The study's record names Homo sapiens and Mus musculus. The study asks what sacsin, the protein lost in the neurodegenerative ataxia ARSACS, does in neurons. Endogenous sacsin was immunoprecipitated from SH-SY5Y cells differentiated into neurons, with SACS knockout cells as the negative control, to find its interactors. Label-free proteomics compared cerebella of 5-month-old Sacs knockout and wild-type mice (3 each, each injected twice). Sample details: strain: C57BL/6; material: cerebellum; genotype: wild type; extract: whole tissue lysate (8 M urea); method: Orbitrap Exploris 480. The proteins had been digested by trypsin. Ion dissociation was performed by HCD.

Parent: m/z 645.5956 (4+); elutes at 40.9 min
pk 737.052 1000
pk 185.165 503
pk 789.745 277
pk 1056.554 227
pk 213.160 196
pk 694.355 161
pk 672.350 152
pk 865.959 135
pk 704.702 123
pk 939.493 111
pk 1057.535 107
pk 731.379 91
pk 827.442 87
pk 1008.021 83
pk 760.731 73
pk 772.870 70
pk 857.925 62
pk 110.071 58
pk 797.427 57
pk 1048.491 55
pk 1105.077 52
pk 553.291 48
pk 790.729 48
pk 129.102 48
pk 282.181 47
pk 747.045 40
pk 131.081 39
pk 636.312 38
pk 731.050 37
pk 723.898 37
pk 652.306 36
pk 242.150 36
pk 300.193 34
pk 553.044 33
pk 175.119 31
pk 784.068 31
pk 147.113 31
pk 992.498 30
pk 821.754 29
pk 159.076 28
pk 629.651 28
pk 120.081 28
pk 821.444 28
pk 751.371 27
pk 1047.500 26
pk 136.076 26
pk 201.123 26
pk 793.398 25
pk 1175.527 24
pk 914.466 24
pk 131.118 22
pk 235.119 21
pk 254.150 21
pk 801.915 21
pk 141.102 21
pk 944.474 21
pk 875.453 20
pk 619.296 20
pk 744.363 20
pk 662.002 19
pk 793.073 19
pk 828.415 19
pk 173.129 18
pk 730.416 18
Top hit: VLSAPPHFHFGQTNRTPEFLRK
Confidence: 0.99
Modified residues: none; Calculated mass: 2578.3557 Da; Share of listed intensity explained: 71%; Bonds covered: 11 of 21; Order taken from the database: G11-R21
Peaks accounted for: 147.113: y1; 723.898: y12^2; 797.427: y13^2; 865.959: y14^2; 939.493: y15^2; 1008.021: y16^2; 672.350: y16^3; 1056.554: y17^2; 704.702: y17^3; 1105.077: y18^2; 737.052: y18^3; 760.731: y19^3; 789.745: y20^3; 827.442: y21^3; 213.160: b2; 300.193: b3; 129.102: y1-H2O; 282.181: b3-H2O; 185.165: a2; 131.081: internal-SA-CO; 159.076: internal-SA; 173.129: internal-LS-CO; 201.123: internal-LS; 235.119: internal-PH; 110.071: Imm-H; 120.081: Imm-F